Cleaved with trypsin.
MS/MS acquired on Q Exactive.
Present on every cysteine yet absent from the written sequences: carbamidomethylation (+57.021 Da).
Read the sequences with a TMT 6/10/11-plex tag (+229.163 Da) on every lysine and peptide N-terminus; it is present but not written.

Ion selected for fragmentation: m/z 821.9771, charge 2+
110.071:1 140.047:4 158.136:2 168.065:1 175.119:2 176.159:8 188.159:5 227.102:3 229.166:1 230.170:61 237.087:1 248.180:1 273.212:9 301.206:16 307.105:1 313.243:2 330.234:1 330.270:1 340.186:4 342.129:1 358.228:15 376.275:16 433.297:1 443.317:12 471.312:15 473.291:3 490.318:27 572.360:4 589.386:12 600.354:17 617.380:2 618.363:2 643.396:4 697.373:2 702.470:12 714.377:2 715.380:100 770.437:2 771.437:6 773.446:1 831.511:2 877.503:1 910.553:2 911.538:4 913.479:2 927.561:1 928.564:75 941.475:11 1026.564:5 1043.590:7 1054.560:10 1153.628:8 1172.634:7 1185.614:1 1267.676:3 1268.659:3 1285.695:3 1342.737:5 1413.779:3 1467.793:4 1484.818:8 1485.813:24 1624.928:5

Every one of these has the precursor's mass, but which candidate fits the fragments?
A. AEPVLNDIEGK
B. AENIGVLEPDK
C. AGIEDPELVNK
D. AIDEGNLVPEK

The peptide is AGIEDPELVNK (C). Match counts for b and y ions: 5 for A, 4 for B, 18 for C and 6 for D.

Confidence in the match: confident
Assigned peaks: {"y1": 376.275, "y2": 490.318, "y3": 589.386, "y4": 702.470, "y5": 831.511, "y6": 928.564, "y7": 1043.590, "y8": 1172.634, "y10": 1342.737, "b1": 301.206, "b2": 358.228, "b3": 471.312, "b4": 600.354, "b5": 715.380, "b7": 941.475, "b8": 1054.560, "b9": 1153.628, "b10": 1267.676, "y2-NH3": 473.291, "y3-NH3": 572.360, "y6-H2O": 910.553, "y6-NH3": 911.538, "y7-NH3": 1026.564, "b5-H2O": 697.373, "a1": 273.212, "a2": 330.234, "a3": 443.317, "a7": 913.479, "internal PE": 227.102, "internal PEL": 340.186, "internal EDP": 342.129, "tag ion": 230.170}